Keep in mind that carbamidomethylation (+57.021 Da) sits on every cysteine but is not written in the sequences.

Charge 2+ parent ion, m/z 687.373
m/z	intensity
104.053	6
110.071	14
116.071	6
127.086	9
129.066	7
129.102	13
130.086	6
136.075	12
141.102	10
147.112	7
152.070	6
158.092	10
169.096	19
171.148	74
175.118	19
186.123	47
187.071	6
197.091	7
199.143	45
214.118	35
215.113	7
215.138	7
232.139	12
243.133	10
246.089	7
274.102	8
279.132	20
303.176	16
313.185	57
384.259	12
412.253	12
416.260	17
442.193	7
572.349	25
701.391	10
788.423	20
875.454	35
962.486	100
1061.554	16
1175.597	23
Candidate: VVNVSSSEGVIAGR
Confidence: 0.99
Could also be: none
Calculated monoisotopic mass: 1372.7310 Da; Share of listed intensity explained: 79%; Bonds covered: 11 of 13; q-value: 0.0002; Protein: carbonyl reductase (NADPH) (Bm1_44405, A0A0K0IP49); Precursor neutral mass: 1372.731 Da; Order taken from the database: G9-V10
Fragment annotation: 129.07 internal AG; 158.09 y1-NH3; 171.15 a2; 175.12 y1; 186.12 internal VN-CO; 187.07 internal EG; 199.14 b2; 214.12 internal VN; 215.11 y2-NH3; 232.14 y2; 274.10 internal SEG; 303.18 y3; 313.19 b3; 384.26 a4; 412.25 b4; 416.26 y4; 572.35 y6; 701.39 y7; 788.42 y8; 875.45 y9; 962.49 y10; 1061.55 y11; 1175.60 y12

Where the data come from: Sample: Brugia malayi. Conditions of this sample: material: microfilariae; time: microfilariae; treatment: PNGase F deglycosylation in 18O water; extract: total tryptic peptides (no enrichment). The enzyme used for digestion was trypsin. Acquired on Q Exactive with HCD.